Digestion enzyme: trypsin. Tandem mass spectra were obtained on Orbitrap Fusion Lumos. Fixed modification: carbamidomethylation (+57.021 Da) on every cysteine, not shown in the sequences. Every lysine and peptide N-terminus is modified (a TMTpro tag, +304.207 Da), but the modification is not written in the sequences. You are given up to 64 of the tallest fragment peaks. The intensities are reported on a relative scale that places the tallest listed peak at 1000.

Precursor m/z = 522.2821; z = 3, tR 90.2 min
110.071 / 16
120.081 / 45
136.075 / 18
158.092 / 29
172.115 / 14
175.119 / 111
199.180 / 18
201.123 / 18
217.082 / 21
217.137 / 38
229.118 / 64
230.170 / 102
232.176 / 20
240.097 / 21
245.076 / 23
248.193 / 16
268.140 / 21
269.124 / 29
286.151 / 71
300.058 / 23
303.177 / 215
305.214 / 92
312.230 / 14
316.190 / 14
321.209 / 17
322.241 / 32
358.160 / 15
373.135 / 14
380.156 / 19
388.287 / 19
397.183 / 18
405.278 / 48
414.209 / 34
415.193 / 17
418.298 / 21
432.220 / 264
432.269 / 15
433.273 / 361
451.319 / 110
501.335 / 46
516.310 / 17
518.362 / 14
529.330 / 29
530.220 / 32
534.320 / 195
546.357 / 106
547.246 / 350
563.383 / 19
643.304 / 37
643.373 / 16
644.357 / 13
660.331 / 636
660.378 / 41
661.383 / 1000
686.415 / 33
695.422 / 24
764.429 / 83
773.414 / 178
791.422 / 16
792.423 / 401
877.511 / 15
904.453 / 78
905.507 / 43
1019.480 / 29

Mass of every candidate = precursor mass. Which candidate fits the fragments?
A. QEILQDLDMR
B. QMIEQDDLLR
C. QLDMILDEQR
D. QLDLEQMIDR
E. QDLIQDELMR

C - QLDMILDEQR. Matched b and y ions stand at 2 for A, 3 for B, 13 for C, 6 for D and 4 for E.

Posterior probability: 0.99
Peak identities: {"158.092": "y1-NH3", "175.119": "y1", "201.123": "int. LD-CO", "217.082": "int. DE-CO", "229.118": "int. LD", "245.076": "int. DE", "286.151": "y2-NH3", "303.177": "y2", "305.214": "whole tag", "358.160": "int. LDE", "373.135": "int. DEQ", "405.278": "a1", "414.209": "y3-H2O", "415.193": "y3-NH3", "432.220": "y3", "433.273": "b1", "518.362": "a2", "529.330": "b2-NH3", "530.220": "y4-NH3", "546.357": "b2", "547.246": "y4", "643.304": "y5-NH3", "643.373": "b3-H2O", "644.357": "b3-NH3", "660.331": "y5", "661.383": "b3", "764.429": "a4", "773.414": "y6", "792.423": "b4", "877.511": "a5", "904.453": "y7", "905.507": "b5", "1019.480": "y8"}